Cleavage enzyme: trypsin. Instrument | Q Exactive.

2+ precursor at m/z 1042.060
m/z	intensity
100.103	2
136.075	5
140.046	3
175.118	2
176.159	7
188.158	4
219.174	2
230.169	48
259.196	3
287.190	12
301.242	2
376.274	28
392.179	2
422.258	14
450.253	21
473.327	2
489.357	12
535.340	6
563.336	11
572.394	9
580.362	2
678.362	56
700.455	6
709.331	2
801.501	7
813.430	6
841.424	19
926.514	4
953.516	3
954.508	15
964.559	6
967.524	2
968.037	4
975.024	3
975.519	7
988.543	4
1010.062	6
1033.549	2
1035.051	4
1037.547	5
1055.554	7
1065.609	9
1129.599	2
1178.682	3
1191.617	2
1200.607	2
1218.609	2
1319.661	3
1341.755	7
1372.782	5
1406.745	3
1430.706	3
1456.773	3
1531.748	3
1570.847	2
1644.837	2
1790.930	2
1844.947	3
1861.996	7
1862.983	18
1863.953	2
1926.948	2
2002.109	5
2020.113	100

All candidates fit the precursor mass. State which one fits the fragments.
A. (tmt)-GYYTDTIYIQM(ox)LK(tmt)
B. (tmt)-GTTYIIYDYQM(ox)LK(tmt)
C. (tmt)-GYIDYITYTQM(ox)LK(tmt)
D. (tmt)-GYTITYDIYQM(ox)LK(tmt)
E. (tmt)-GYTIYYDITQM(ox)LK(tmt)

Choice C, (tmt)-GYIDYITYTQM(ox)LK(tmt).

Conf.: 99%
Ion assignments:
136.075,immonium Y
230.169,whole tag
259.196,a1
287.190,b1
376.274,y1
392.179,YID internal
422.258,a2
450.253,b2
489.357,y2
535.340,a3
563.336,b3
572.394,y3-CH4SO
678.362,b4
700.455,y4-CH4SO
801.501,y5-CH4SO
813.430,a5
841.424,b5
926.514,a6
954.508,b6
964.559,y6-CH4SO
1010.062,precursor-CH4SO++
1033.549,precursor-NH3++
1037.547,b7-H2O
1055.554,b7
1065.609,y7-CH4SO
1129.599,y7
1200.607,b8-H2O
1218.609,b8
1319.661,b9
1341.755,y9-CH4SO
1430.706,b10-NH3
1456.773,y10-CH4SO